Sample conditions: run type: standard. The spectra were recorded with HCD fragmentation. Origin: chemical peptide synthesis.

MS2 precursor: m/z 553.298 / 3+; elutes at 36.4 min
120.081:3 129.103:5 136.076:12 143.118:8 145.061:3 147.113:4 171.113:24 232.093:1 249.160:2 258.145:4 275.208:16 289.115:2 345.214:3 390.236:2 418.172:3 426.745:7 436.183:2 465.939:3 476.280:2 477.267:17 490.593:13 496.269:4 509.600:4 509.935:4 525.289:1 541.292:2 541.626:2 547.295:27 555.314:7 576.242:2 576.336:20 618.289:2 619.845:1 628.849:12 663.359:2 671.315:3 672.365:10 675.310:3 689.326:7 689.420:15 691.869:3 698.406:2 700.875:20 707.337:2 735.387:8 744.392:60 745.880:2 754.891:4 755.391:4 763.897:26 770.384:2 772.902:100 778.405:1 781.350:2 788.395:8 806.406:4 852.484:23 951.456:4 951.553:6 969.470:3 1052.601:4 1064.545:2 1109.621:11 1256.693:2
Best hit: LGSGSFGTVYLVSDKK (near certain)
Matched intensity: 88%
Bond coverage: 15 of 15
Fragment annotation:
120.081 3 F immonium
129.103 5 y1-H2O+
136.076 12 Y immonium
143.118 8 a2+
145.061 3 int. GS
147.113 4 y1+
171.113 24 b2+
232.093 1 int. SGS
249.160 2 none
258.145 4 b3+
275.208 16 y2+
289.115 2 int. GSGS
345.214 3 y6++
390.236 2 y3+
418.172 3 none
426.745 7 y7++
436.183 2 none
465.939 3 none
476.280 2 y8++
477.267 17 y4+
490.593 13 none
496.269 4 none
509.600 4 none
509.935 4 none
525.289 1 none
541.292 2 none
541.626 2 none
547.295 27 precursor-H2O+++
555.314 7 y10++
576.242 2 none
576.336 20 y5+
618.289 2 none
619.845 1 y11-H2O++
628.849 12 y11++
663.359 2 y12-H2O++
671.315 3 none
672.365 10 y12++
675.310 3 none
689.326 7 b8-H2O+
689.420 15 y6+
691.869 3 y13-H2O++
698.406 2 none
700.875 20 y13++
707.337 2 b8+
735.387 8 y14-H2O++
744.392 60 y14++
745.880 2 none
754.891 4 none
755.391 4 none
763.897 26 y15-H2O++
770.384 2 none
772.902 100 y15++
778.405 1 none
781.350 2 none
788.395 8 b9-H2O+
806.406 4 b9+
852.484 23 y7+
951.456 4 b10-H2O+
951.553 6 y8+
969.470 3 b10+
1052.601 4 y9+
1064.545 2 b11-H2O+
1109.621 11 y10+
1256.693 2 y11+